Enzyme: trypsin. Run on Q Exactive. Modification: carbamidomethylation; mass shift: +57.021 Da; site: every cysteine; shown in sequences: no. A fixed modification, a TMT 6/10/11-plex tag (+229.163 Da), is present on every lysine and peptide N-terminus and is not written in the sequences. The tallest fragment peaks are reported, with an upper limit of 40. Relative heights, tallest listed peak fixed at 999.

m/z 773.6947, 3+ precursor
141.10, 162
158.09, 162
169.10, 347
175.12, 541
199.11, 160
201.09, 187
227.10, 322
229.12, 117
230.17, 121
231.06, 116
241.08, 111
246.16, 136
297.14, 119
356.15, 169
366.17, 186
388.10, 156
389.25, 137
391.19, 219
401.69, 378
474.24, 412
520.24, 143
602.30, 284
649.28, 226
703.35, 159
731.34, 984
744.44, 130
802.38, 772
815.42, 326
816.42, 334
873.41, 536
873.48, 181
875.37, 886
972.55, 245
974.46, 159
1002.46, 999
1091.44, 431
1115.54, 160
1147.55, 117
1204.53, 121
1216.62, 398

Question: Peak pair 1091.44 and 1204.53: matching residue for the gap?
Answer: The residue matching the gap of 113.09 is leucine or isoleucine (L/I), residue mass 113.08.

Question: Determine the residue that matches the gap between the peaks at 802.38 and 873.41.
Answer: The residue matching the gap of 71.03 is alanine (A), residue mass 71.04.

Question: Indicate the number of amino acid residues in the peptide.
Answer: Residue count: 18.

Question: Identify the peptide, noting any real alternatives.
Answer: EDQEAAELLSEPEEESER, 99%

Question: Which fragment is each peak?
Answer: y1-NH3 (158.09); y1 (175.12); int. EP-CO (199.11); int. EA (201.09); int. EP (227.10); tag ion (230.17); int. EPE (356.15); y3 (391.19); b2 (474.24); y4 (520.24); b3 (602.30); y5 (649.28); a4 (703.35); b4 (731.34); b5 (802.38); b6 (873.41); y7 (875.37); a7 (974.46); b7 (1002.46); y9 (1091.44); b8 (1115.54); y10 (1204.53)